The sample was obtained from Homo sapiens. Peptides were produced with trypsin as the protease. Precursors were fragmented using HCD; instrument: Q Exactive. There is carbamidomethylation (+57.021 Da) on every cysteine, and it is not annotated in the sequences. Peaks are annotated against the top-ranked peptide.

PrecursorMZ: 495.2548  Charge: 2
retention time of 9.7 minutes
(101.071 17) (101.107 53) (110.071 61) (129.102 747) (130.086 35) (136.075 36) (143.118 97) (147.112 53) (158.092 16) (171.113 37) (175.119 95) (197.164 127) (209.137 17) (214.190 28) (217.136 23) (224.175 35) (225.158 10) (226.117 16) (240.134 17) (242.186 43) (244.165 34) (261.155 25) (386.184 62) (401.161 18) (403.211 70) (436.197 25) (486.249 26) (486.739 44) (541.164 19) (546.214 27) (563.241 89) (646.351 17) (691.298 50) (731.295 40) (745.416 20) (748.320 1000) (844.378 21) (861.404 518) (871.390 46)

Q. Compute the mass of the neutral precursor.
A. With 1.00728 as the proton mass, (m/z − 1.00728) × 2 = 988.495 Da.

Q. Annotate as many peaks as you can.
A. 748.320 y6; 861.404 y7; 143.118 internal IG-CO; 175.119 y1; 563.241 y4; 403.211 y3; 386.184 y3-NH3; 101.107 a1; 691.298 y5; 486.739 prec-NH3 2+; 242.186 b2; 731.295 y6-NH3; 171.113 internal IG; 224.175 b2-H2O; 214.190 a2; 546.214 y4-NH3; 486.249 prec-H2O 2+; 844.378 y7-NH3; 101.071 immonium Q; 158.092 y1-NH3; 225.158 b2-NH3

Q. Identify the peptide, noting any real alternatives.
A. KIGQCPMR, secure

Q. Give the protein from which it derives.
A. Lambda-crystallin homolog (CRYL1, Q9Y2S2), residues 178 to 185.

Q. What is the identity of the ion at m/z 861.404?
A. Peak m/z 861.404 -> y7: the last 7 residues (IGQCPMR), charge 1+.

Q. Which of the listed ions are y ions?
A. y1, y3, y4, y5, y6 and y7.